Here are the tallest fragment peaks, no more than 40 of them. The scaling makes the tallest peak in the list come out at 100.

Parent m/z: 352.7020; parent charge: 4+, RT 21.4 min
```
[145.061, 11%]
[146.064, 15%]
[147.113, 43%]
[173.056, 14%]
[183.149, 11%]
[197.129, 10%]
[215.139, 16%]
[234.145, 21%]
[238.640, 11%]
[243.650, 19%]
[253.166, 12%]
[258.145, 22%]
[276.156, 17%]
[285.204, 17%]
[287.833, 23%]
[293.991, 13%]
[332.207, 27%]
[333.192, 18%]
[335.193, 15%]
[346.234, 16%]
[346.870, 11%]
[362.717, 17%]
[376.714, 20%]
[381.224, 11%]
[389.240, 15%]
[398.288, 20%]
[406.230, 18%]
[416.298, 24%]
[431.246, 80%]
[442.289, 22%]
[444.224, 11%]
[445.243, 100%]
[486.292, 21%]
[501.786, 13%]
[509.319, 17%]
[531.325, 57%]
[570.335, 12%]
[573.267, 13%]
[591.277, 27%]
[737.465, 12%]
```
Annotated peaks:
y1 147.113
y2 234.145
b3++ 238.640
y3 335.193
b5++ 376.714
y4 406.230
b6++ 445.243
b7++ 501.786
Best hit: RYRIYHLATSK (99%)
Mods: none
Backbone bonds with an ion: 7 of 10
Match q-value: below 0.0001
Protein's organism: Homo sapiens

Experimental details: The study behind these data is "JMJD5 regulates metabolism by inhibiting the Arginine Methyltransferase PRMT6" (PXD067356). Species listed for the study: Homo sapiens and Mus musculus. Proteins were digested with trypsin. Data were collected with HCD fragmentation on Orbitrap Fusion Lumos.